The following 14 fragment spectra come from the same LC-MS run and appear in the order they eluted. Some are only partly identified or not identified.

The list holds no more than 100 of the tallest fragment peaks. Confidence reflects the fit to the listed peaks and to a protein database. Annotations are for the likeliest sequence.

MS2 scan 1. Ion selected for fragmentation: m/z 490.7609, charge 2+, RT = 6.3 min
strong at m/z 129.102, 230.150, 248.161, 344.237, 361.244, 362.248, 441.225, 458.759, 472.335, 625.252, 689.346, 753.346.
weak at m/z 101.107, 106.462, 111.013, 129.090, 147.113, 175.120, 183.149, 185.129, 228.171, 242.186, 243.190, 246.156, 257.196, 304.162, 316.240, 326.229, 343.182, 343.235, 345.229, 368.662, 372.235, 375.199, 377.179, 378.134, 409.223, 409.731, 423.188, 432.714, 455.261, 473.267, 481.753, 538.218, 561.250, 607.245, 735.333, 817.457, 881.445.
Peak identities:
mz,ion
147.11,y1 +K
423.19,y3 +M[+15.9949]E
538.22,y4 +D
625.25,y5 +S
753.35,y6 +K
377.18,y6 2+
881.45,y7 +K
441.23,y7 2+
228.17,b2 +VK
129.10,y1-H2O
561.25,y5-CH4SO
607.25,y5-H2O
689.35,y6-CH4SO
735.33,y6-H2O
368.66,y6-NH3 2+
409.22,y7-CH4SO 2+
432.71,y7-NH3 2+
458.76,precursor-CH4SO 2+
481.75,precursor-H2O 2+
101.11,K immonium
Proposed peptide: VKKSDM[+15.9949]EK, probability 0.98
Elemental formula: C40H73N11O15S; Monoisotopic mass: 979.5008 Da; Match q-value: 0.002; Order taken from the database: M6-E7

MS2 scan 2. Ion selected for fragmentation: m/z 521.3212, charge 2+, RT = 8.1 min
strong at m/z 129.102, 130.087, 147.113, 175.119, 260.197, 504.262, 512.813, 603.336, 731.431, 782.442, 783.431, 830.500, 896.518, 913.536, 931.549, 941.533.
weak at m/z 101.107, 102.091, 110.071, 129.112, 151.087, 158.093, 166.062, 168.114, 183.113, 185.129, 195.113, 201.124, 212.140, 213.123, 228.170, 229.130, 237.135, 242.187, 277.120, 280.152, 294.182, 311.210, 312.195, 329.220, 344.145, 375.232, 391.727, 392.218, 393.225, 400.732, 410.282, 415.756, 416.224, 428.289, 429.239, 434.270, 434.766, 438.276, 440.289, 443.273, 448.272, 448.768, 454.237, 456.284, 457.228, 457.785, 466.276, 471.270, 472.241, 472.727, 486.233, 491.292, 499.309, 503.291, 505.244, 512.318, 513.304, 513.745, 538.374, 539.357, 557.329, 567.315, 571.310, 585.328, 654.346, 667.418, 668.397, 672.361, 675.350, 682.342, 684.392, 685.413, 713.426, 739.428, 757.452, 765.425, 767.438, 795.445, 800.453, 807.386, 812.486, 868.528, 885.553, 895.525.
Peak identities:
mz,ion
147.11,y1 +K
260.20,y2 +L
713.43,y6
800.45,y7 +S
400.73,y7 2+
913.54,y8 +L
242.19,b2 +KL
329.22,b3 +S
782.44,b7
391.73,b7 2+
895.53,b8 +L
448.27,b8 2+
129.10,y1-H2O
130.09,y1-NH3
783.43,y7-NH3
392.22,y7-NH3 2+
896.52,y8-NH3
311.21,b3-H2O
312.20,b3-NH3
765.43,b7-NH3
101.11,a1
512.32,precursor-H2O 2+
512.81,precursor-NH3 2+
567.32,int PADK[+42.0106]L
Proposed peptide: KLSPADK[+42.0106]LK, probability 0.50

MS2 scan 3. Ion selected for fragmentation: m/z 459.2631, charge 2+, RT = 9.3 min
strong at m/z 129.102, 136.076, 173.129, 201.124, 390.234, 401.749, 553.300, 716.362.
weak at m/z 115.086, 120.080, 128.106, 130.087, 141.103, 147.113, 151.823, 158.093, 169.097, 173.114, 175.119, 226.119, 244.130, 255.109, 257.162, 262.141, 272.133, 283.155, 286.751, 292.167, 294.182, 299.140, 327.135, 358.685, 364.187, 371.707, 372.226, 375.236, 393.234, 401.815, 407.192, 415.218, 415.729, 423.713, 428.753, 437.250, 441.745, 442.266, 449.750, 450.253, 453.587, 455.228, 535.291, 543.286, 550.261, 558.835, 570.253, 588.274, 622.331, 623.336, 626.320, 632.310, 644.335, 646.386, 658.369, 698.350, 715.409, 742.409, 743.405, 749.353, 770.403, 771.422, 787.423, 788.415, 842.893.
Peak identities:
mz,ion
175.12,y1 +R
375.24,y3 +TV
646.39,y6 +GTI
401.75,y7 2+ +R
272.13,b2 +DR
543.29,b5 +GTI
644.34,b6 +T
743.41,b7 +V
158.09,y1-NH3
257.16,y2-NH3
393.23,y7-NH3 2+
255.11,b2-NH3
626.32,b6-H2O
715.41,a7
450.25,precursor-H2O 2+
Proposed peptide: DRGTITVR, probability 0.70
Apparently also in the isolation window: SIYYKDK/2 at m/z 458.74, with y1 147.11, b2 201.12, y2 262.14, b3 364.19, y3 390.23, y4 553.30, y5 716.36

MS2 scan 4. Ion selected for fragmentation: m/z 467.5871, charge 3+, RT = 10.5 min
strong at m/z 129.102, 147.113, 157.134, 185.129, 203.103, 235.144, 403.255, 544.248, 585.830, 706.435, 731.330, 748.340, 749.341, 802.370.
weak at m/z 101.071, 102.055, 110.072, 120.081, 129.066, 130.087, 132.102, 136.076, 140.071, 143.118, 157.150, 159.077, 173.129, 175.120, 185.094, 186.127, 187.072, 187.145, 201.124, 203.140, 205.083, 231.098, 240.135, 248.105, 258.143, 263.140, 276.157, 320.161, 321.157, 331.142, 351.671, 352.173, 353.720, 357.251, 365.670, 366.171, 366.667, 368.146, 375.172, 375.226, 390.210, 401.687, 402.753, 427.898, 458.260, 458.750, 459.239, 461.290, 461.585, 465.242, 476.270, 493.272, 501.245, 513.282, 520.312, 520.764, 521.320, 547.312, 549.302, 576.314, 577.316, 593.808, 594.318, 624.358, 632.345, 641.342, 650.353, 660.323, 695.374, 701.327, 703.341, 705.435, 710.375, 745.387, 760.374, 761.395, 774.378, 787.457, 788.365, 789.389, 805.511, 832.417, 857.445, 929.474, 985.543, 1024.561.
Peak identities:
mz,ion
147.11,y1 +K
276.16,y2 +E
375.23,y3 +V
476.27,y4 +T
547.31,y5 +A
710.38,y6 +Y
857.45,y7 +F
985.54,y8 +K
493.27,y8 2+
585.83,y10 2+ +GK
650.35,y11 2+ +E
231.10,b2 +TE
129.10,y1-H2O
130.09,y1-NH3
258.14,y2-H2O
458.26,y4-H2O
577.32,y10-NH3 2+
641.34,y11-H2O 2+
203.10,a2
461.59,precursor-H2O 3+
102.06,E immonium
120.08,F immonium
136.08,Y immonium
Proposed peptide: TEGKKFYATVEK, probability 0.99
Elemental formula: C64H101N15O20; Monoisotopic mass: 1399.7347 Da; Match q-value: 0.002; Protein: Conserved hypothetical archaeal protein (MMP1637, Q6LWR9); Order taken from the database: G3-K4
Apparently also in the isolation window: GAVGKYPIK/2 at m/z 466.78, with b2 129.07, y3 357.25, y4 520.31, b6 576.31, y6 705.44

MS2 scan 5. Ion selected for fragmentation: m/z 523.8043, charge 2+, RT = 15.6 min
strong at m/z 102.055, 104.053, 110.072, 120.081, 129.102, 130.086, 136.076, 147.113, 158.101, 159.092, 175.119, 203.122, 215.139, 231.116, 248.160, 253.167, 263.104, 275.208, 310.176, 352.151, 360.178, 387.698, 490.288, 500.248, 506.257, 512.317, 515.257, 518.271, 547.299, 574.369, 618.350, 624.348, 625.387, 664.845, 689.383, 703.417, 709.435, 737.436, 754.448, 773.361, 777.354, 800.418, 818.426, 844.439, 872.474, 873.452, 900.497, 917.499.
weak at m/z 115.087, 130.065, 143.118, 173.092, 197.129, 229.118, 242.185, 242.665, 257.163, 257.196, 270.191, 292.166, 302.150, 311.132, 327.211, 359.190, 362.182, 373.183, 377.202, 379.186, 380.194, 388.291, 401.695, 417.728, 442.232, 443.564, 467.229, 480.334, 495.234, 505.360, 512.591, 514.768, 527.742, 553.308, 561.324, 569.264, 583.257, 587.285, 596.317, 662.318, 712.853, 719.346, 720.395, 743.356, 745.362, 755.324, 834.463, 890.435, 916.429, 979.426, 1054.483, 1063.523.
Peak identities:
mz,ion
147.11,y1 +K
310.18,y2 +Y
720.40,y6
327.21,b3 +GIR
553.31,b5 +PE
624.35,b6 +A
737.44,b7 +L
900.50,b8 +Y
129.10,y1-H2O
130.09,y1-NH3
292.17,y2-H2O
442.23,b8-NH3 2+
143.12,a2
709.44,a7
102.06,E immonium
136.08,Y immonium
Proposed peptide: GIRPEALYK, probability 0.80
Apparently also in the isolation window: MVEAGALETK/2 at m/z 524.77, with b2 231.12, y2 248.16, y3 377.20, y4 490.29, y5 561.32, y6 618.35, y7 689.38, y8 818.43, y9 917.50

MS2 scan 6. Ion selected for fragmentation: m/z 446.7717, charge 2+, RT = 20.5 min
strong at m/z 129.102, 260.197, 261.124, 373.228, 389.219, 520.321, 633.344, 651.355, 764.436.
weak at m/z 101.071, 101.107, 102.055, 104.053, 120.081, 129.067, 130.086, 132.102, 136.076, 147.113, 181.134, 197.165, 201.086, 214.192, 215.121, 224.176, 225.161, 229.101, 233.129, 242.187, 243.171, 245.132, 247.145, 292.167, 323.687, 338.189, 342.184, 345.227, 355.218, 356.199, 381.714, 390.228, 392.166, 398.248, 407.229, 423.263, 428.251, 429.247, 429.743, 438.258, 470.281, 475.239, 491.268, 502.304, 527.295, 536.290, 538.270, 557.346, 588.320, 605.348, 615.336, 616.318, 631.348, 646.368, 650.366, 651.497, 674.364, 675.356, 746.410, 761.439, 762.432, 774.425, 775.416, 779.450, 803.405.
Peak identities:
mz,ion
147.11,y1 +K
390.23,y3 +KD
651.36,y5 +FN
764.44,y6 +L
242.19,b2 +KL
746.41,b6
129.10,y1-H2O
130.09,y1-NH3
633.34,y5-H2O
224.18,b2-H2O
225.16,b2-NH3
101.11,a1
214.19,a2
438.26,precursor-NH3 2+
120.08,F immonium
Proposed peptide: KLFNKDK, probability 0.35

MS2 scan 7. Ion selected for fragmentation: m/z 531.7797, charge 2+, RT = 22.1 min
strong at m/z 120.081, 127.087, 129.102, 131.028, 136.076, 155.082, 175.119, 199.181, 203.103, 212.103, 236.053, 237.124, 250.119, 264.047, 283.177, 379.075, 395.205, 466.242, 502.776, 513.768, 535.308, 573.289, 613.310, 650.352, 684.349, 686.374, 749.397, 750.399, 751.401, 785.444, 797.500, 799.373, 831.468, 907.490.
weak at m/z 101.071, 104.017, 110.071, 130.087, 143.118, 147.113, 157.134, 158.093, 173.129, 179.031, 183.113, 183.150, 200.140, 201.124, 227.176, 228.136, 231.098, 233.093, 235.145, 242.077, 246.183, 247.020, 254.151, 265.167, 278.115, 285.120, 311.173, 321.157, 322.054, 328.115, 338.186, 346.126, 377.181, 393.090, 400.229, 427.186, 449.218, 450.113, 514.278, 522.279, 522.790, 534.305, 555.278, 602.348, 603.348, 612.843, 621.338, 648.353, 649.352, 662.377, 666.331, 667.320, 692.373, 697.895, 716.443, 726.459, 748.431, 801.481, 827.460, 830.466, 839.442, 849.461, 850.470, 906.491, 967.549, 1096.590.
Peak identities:
mz,ion
147.11,y1 +K
246.18,y2 +V
573.29,y5 +PDD
686.37,y6 +I
785.44,y7 +V
278.12,b2 +NY
377.18,b3 +V
129.10,y1-H2O
130.09,y1-NH3
555.28,y5-H2O
466.24,y8-NH3 2+
799.37,b7-H2O
250.12,a2
328.12,int PDD
427.19,int PDDV
136.08,Y immonium
Proposed peptide: NYVIPDDVK, probability 0.70
Apparently also in the isolation window: VTAVKEKFAFAERV/3 at m/z 532.30, with b2 201.12, y5 621.34, y6 692.37, y7 839.44, y9 1096.59

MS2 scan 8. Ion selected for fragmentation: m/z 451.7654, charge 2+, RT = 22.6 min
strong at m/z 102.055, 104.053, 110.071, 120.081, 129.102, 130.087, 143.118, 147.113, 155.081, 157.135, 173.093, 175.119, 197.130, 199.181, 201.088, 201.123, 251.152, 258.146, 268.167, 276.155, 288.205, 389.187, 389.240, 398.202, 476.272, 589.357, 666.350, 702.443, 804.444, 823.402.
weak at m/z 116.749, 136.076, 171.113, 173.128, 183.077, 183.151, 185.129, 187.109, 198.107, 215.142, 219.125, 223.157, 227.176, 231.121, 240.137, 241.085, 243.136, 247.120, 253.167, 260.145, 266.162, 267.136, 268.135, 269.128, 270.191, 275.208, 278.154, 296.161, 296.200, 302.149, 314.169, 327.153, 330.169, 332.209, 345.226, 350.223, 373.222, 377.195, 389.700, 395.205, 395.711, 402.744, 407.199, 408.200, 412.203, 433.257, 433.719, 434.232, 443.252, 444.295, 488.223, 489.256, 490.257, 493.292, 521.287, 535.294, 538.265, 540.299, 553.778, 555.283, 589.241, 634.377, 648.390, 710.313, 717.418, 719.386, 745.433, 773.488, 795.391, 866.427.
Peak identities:
mz,ion
147.11,y1 +K
276.16,y2 +E
389.24,y3 +L
476.27,y4 +S
589.36,y5 +I
702.44,y6 +I
201.09,b2 +EA
314.17,b3 +I
129.10,y1-H2O
130.09,y1-NH3
258.15,y2-H2O
183.08,b2-H2O
296.16,b3-H2O
102.06,a1
173.09,a2
443.25,precursor-NH3 2+
330.17,int SLE
Proposed peptide: EAIISLEK, probability 0.98
Elemental formula: C40H71N9O14; Monoisotopic mass: 901.5120 Da; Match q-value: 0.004; Protein: DUF2254 domain-containing protein (MMP0005, Q6M1B1); Order taken from the database: E1-A2

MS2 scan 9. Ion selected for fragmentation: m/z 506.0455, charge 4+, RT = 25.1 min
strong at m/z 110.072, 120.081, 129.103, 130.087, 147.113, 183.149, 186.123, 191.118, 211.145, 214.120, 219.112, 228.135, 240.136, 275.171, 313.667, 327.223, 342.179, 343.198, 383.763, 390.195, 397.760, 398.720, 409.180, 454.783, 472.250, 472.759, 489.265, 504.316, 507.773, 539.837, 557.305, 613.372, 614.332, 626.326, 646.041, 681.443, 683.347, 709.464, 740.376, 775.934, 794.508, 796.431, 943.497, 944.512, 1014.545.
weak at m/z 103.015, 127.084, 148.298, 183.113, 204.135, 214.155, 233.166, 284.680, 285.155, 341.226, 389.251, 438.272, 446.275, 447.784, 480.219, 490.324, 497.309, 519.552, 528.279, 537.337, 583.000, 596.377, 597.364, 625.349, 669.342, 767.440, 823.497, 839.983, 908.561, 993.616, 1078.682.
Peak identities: none
Proposed peptide: unassigned

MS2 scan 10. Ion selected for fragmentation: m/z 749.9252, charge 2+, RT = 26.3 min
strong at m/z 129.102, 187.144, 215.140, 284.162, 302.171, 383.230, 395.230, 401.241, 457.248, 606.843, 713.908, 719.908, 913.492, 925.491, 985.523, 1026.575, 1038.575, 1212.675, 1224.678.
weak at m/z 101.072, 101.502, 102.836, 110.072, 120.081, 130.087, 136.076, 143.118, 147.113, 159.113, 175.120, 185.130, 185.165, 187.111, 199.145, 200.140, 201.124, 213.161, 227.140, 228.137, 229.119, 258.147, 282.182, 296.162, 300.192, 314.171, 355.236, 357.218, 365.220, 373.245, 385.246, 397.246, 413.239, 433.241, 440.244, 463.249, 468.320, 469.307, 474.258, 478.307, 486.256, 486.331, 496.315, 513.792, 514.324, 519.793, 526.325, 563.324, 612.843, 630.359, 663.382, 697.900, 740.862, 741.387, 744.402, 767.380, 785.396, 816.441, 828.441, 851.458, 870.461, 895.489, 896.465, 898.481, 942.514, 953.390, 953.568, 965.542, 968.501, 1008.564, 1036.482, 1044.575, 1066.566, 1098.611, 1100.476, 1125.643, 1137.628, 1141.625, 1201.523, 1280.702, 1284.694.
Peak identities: none
Proposed peptide: no reliable match

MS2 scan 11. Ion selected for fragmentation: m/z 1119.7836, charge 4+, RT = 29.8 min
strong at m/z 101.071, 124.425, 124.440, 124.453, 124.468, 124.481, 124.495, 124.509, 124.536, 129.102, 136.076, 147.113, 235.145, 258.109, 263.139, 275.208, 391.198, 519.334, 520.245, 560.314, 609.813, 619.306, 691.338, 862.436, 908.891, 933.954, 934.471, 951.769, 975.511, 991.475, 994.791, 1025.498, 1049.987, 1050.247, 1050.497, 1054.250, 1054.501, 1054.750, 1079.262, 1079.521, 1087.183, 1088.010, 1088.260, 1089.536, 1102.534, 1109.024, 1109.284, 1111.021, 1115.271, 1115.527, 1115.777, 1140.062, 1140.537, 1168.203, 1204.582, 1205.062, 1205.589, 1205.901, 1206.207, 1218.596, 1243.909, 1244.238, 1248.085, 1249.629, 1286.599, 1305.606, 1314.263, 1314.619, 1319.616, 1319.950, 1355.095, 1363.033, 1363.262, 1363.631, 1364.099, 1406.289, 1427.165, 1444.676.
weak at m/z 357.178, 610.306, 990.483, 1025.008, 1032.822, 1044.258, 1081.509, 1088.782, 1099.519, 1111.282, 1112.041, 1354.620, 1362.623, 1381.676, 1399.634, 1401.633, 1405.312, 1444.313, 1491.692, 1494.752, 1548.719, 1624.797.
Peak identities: none
Proposed peptide: no reliable match

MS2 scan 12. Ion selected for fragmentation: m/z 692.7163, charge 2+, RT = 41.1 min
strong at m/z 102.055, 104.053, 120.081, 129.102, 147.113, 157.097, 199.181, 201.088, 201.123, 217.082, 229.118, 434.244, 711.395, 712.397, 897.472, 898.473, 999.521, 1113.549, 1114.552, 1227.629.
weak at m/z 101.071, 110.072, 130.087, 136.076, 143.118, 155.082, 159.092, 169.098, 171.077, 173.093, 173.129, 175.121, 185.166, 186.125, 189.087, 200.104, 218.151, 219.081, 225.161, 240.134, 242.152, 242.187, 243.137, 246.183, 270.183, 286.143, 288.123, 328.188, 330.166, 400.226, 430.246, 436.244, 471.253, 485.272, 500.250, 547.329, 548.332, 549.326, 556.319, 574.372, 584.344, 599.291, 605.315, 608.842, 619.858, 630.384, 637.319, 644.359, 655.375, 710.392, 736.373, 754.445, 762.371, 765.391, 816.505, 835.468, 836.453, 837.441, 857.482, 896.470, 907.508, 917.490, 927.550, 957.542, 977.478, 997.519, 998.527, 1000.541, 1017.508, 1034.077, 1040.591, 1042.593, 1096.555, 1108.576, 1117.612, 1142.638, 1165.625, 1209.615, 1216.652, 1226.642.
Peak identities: none
Proposed peptide: unassigned

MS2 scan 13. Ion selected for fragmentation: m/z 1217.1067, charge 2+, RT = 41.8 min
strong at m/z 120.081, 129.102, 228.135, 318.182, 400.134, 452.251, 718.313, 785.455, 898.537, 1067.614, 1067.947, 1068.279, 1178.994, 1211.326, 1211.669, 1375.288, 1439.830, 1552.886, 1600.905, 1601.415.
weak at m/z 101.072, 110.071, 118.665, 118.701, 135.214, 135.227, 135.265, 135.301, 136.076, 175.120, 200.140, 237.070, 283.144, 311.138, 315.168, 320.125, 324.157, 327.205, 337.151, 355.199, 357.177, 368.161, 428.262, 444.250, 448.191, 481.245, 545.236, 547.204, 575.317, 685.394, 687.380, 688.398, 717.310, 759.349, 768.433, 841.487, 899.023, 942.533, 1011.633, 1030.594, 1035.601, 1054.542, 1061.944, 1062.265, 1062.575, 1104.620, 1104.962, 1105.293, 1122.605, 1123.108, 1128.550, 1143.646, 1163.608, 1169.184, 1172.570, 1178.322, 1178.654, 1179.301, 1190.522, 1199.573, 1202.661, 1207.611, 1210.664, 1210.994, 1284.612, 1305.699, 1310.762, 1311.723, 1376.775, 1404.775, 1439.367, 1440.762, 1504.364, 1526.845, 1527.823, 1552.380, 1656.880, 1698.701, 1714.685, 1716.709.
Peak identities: none
Proposed peptide: no reliable match

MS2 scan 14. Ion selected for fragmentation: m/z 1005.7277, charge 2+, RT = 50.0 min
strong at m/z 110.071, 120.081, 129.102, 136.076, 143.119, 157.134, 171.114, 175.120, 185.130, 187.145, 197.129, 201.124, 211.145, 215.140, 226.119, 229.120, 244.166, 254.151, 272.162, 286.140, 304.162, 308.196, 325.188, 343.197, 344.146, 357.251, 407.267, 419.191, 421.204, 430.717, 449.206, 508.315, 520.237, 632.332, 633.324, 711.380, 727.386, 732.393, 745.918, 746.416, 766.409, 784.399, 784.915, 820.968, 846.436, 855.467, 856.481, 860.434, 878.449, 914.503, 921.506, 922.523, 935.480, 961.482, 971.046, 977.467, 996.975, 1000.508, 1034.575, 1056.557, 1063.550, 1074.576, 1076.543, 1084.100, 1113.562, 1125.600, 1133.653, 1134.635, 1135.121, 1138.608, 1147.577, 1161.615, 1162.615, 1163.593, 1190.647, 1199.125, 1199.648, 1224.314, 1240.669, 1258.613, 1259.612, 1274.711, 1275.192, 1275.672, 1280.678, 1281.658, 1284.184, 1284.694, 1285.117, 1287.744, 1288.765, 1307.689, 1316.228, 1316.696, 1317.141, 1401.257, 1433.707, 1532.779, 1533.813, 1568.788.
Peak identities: none
Proposed peptide: unidentified

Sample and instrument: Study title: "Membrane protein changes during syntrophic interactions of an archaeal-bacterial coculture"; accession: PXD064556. Species in the dataset: Nitratidesulfovibrio vulgaris str. Hildenborough and Methanococcus maripaludis S2. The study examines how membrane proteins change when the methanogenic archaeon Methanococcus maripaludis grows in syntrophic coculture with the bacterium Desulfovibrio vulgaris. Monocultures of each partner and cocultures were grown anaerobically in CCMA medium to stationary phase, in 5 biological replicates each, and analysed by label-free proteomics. Peptides were generated by digestion with trypsin. MS instrument: Orbitrap Exploris 480 | fragmentation: HCD.